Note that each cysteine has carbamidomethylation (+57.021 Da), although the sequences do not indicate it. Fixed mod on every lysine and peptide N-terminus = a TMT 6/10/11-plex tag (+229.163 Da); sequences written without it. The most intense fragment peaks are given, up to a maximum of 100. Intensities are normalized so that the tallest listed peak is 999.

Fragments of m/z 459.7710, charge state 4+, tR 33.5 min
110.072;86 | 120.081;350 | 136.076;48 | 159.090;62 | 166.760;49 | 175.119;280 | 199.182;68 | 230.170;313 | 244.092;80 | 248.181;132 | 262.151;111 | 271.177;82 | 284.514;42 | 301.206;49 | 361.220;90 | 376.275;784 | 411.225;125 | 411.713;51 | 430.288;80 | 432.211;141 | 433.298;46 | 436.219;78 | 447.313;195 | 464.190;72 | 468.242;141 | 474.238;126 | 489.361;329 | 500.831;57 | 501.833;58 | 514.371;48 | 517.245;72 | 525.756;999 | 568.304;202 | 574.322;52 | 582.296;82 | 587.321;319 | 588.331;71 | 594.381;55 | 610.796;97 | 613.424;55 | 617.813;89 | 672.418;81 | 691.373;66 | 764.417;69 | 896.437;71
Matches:
* DEIPHNDIALLK (99%)
Bond coverage: 9 of 11 | Organism: Homo sapiens
Peak annotations: 110.072 -> immonium H, 230.170 -> whole tag, 376.275 -> y1, 411.225 -> b5++, 464.190 -> internal PHND, 468.242 -> b6++, 474.238 -> b2, 489.361 -> y2, 517.245 -> b7-NH3++, 525.756 -> b7++, 582.296 -> b8++, 587.321 -> b3, 617.813 -> b9++

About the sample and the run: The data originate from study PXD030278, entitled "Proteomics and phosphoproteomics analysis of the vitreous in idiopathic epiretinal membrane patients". Origin (species): Homo sapiens. The sample was digested using trypsin. The measurements used Orbitrap Exploris 480 as the mass spectrometer and HCD for fragmentation.